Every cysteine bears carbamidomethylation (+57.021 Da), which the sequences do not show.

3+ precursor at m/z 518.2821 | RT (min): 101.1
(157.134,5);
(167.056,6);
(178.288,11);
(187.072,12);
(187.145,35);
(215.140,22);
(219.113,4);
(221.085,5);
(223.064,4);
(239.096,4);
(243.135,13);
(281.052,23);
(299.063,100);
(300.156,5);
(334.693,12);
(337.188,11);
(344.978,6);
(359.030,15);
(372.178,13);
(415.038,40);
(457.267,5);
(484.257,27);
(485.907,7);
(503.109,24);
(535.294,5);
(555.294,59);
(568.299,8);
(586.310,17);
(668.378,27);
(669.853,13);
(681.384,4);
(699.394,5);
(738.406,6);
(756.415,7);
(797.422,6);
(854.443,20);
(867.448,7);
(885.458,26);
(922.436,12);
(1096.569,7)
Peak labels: {"y2": 337.188, "y3": 484.257, "y4": 555.294, "y5": 668.378, "y5^2": 334.693, "y6": 797.422, "y7": 854.443, "y9": 1096.569, "y11^2": 669.853, "b2": 215.140, "b4": 457.267, "b5": 586.310, "b6": 699.394, "b7": 756.415, "b8": 885.458, "b5-H2O": 568.299, "b6-H2O": 681.384, "b7-H2O": 738.406, "b8-H2O": 867.448, "a2": 187.145, "internal-GE": 187.072, "internal-AF": 219.113, "internal-LE": 243.135, "internal-ELG": 300.156, "internal-LEE": 372.178}
Best hit: TILEELGEIAFW(+3.99)K (prob. 90%)
Modifications: oxidation to kynurenine on W12; Molecular formula: C73H113N15O22; Precursor error: +3.9 ppm; Intensity explained: 58%; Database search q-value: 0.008; Protein match: Molybdopterin molybdenumtransferase (moeA, P12281); Protein positions: 263-275; Organism: Escherichia coli; Neutral mass: 1551.824 Da; Order not fixed by the main ion series: T1-I2, L3-E4, W12-K13

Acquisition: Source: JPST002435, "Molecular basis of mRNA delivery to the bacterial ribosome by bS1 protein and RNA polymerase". The origin of the sample is Escherichia coli. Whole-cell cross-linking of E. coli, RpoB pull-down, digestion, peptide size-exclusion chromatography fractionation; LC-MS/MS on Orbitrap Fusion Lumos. The sample: fraction: peptide SEC fraction 10. Proteolytic enzyme: trypsin. Spectra were recorded on Orbitrap Fusion Lumos using HCD fragmentation.